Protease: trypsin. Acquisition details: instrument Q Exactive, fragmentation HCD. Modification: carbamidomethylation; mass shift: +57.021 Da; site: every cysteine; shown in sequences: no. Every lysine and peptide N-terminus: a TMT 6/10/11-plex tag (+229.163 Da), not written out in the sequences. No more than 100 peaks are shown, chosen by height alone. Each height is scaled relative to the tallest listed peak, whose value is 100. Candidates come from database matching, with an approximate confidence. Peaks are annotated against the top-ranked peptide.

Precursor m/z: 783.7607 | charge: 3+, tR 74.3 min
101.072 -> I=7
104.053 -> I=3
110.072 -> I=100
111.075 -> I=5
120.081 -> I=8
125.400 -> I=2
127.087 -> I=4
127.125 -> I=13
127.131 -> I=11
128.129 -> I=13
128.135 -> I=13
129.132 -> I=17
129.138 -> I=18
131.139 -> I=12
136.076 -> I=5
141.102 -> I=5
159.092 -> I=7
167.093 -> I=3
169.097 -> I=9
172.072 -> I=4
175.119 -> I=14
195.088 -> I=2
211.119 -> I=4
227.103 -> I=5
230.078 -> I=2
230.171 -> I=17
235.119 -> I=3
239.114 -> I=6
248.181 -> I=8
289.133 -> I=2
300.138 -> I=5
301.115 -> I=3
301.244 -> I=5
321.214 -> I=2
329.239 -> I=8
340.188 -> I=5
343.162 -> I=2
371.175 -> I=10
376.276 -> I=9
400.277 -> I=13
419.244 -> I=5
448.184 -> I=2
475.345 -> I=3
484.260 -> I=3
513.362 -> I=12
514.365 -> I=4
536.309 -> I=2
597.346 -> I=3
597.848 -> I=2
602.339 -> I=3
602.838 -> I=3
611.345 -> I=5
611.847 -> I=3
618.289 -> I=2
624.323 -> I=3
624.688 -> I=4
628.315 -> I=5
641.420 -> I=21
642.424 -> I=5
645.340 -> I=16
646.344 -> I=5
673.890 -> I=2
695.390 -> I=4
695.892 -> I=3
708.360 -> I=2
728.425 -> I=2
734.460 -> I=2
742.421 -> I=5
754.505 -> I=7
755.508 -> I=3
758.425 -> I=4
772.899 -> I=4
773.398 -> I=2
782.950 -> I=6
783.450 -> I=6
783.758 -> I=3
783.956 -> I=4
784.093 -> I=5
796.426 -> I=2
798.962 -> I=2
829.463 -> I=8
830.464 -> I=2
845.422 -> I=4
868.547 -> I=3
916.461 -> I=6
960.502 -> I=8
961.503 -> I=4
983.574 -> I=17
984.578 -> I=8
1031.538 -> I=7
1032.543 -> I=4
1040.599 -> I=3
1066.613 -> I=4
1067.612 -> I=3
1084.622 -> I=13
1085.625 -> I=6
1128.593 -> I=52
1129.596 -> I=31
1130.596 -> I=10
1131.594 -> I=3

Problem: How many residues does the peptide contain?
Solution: 19 residues.

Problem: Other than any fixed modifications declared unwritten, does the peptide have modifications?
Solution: No reportable modification.

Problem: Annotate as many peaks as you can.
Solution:
175.119 → y1
419.244 → y3
645.340 → y5
758.425 → y6
829.463 → y7
960.502 → y8
1031.538 → y9
1128.593 → y10
329.239 → b1
400.277 → b2
513.362 → b3
641.420 → b4
754.505 → b5
868.547 → b6
983.574 → b7
1084.622 → b8
611.345 → b9^2
695.390 → b11^2
796.426 → b13^2
289.133 → y2-NH3
628.315 → y5-NH3
624.323 → y11-H2O^2
1066.613 → b8-H2O
602.339 → b9-H2O^2
301.244 → a1
783.758 → prec^3
141.102 → internal PA-CO
169.097 → internal PA
211.119 → internal TH-CO
227.103 → internal PE
230.078 → internal ND
235.119 → internal HP
239.114 → internal TH
300.138 → internal PAM
340.188 → internal IPE
343.162 → internal LND
371.175 → internal PAMA
484.260 → internal PAMAI
101.072 → imm Q
104.053 → imm M
110.072 → imm H
230.171 → whole tag
127.125 → reporter ion
127.131 → reporter ion
128.129 → reporter ion
128.135 → reporter ion
129.132 → reporter ion
129.138 → reporter ion
131.139 → reporter ion
111.075 → imm H 13C
514.365 → b3 13C
602.838 → b9-H2O^2 13C
611.847 → b9^2 13C
642.424 → b4 13C
646.344 → y5 13C
695.892 → b11^2 13C
755.508 → b5 13C
784.093 → prec^3 13C
830.464 → y7 13C
961.503 → y8 13C
984.578 → b7 13C
1032.543 → y9 13C
1067.612 → b8-H2O 13C
1085.625 → b8 13C
1129.596 → y10 13C
1130.596 → y10 13C2
1131.594 → y10 13C3

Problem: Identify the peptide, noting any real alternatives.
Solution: VAIQLNDTHPAMAIPELMR
P(correct): 99%

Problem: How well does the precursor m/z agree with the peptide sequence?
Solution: The theoretical value, m/z 783.7589, yields a relative error of +2.3 ppm.

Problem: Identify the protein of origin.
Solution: Alpha-1,4 glucan phosphorylase (PYGL, A0A669BSK7), residues 332 to 350; number of other genes with the same peptide: 1.

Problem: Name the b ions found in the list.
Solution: b1, b2, b3, b4, b5, b6, b7, b8, b9, b11 and b13.